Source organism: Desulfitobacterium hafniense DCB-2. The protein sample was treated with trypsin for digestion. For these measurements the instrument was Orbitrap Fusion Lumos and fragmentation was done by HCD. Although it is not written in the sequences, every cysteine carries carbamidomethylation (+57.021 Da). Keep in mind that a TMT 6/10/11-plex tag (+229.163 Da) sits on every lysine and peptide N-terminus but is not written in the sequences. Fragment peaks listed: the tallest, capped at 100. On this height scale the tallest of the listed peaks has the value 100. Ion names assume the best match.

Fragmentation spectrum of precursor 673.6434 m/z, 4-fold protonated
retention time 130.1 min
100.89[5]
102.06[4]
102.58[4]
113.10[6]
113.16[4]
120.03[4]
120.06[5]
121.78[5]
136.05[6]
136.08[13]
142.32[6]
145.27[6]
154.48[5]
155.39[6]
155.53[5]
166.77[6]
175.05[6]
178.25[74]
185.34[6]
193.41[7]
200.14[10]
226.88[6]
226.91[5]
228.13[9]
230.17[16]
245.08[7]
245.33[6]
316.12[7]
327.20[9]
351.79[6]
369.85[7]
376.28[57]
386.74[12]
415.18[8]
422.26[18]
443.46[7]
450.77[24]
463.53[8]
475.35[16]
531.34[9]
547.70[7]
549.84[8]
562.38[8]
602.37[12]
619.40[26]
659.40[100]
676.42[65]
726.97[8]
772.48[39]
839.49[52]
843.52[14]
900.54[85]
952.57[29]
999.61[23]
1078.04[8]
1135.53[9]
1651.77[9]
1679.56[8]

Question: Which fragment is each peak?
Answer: 659.40: b_5, 900.54: b_8, 676.42: y_5, 376.28: y_1, 839.49: y_6, 772.48: b_6, 952.57: y_7, 619.40: y_4, 999.61: b_9, 230.17: tag ion, 475.35: y_2, 843.52: b_7, 136.08: Imm-Y, 602.37: b_4, 200.14: int. NI-CO, 327.20: int. VNI, 531.34: b_3, 228.13: int. NI, 415.18: int. VADE, 562.38: y_3, 245.08: int. DE, 316.12: int. ADE, 102.06: Imm-E

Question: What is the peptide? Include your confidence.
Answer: STLAGIAGVVADEVNILYGGSVK
Confidence in the match: firm, 99%
Other contenders: none found